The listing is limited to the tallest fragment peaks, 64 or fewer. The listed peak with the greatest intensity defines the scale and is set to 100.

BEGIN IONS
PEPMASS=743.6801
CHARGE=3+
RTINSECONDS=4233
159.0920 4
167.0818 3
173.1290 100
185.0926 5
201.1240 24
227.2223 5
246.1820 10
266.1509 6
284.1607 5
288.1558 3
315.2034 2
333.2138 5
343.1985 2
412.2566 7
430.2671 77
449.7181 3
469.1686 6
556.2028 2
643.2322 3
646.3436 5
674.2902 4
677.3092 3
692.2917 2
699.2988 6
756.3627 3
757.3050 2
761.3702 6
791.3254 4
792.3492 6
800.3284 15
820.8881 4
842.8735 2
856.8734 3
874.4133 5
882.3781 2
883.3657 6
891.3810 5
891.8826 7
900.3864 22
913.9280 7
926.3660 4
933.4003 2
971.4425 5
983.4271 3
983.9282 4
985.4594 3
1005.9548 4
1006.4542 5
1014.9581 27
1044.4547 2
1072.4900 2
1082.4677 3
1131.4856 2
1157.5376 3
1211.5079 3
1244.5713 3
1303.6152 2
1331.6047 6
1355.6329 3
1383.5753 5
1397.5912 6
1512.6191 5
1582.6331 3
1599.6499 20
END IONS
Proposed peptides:
* SLSDWERPWSSHDTDPSVK (0.99)
PTMs: none
Molecular formula: C97H141N27O34
Mass error: +2.3 ppm
Share of listed intensity explained: 77%
Bond coverage: 15 of 18
Observed mass: 2228.018 Da
Order not fixed by the main ion series: S1-L2, P8-W9, V18-K19
Ion assignments: 246.1820: y_2; 333.2138: y_3; 430.2671: y_4; 646.3436: y_6; 761.3702: y_7; 449.7181: y_8²⁺; 985.4594: y_9; 1072.4900: y_10; 1355.6329: y_12; 756.3627: y_13²⁺; 820.8881: y_14²⁺; 913.9280: y_15²⁺; 1014.9581: y_17²⁺; 201.1240: b_2; 288.1558: b_3; 874.4133: b_7; 1157.5376: b_9; 1244.5713: b_10; 1331.6047: b_11; 792.3492: b_13²⁺; 842.8735: b_14²⁺; 900.3864: b_15²⁺; 315.2034: y_3-H2O; 412.2566: y_4-H2O; 1005.9548: y_17-H2O²⁺; 1006.4542: y_17-NH3²⁺; 891.3810: b_15-H2O²⁺; 983.4271: b_17-H2O²⁺; 173.1290: a_2; 1303.6152: a_11; 167.0818: int(PS-H2O); 185.0926: int(PS); 266.1509: int(PSV-H2O); 284.1607: int(PSV); 469.1686: int(HDTD); 159.0920: imm(W); 891.8826: b_15-H2O²⁺ 13C; 983.9282: b_17-H2O²⁺ 13C

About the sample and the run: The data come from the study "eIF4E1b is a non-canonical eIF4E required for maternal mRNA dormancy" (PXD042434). Sample species: Danio rerio. Protein digestion was performed with trypsin. The peptide ions were fragmented by HCD.